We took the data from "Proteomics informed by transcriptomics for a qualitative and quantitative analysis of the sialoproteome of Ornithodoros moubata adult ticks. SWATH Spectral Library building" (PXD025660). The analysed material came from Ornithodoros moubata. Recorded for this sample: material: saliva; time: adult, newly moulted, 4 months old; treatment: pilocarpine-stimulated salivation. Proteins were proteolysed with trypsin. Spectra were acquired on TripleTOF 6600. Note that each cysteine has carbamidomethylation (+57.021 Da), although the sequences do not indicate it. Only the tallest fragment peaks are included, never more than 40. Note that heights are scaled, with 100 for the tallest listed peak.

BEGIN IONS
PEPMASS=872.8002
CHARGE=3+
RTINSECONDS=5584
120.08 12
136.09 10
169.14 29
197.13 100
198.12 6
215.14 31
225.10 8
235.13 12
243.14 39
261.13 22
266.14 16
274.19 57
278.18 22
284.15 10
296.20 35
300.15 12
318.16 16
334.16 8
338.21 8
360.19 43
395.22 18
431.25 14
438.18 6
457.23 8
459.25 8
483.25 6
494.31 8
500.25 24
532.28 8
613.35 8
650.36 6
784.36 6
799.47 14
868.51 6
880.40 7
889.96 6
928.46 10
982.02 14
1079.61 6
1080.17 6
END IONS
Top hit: VPVYPVPSVHSEFLHESVLPEVR, probable
Share of listed intensity explained: 52%
Taxon: Ornithodoros moubata
Measured neutral mass: 2615.379 Da
Residues the ladder does not order: V1-P2, P5-E16, S17-V18, L19-E21, V22-R23
Ions assigned: 120.08 = Imm-F, 169.14 = a2, 197.13 = b2, 261.13 = internal YP, 274.19 = y2, 278.18 = b3-H2O, 296.20 = b3, 360.19 = internal PVY, 459.25 = b4, 483.25 = y4-NH3, 613.35 = y5, 799.47 = y7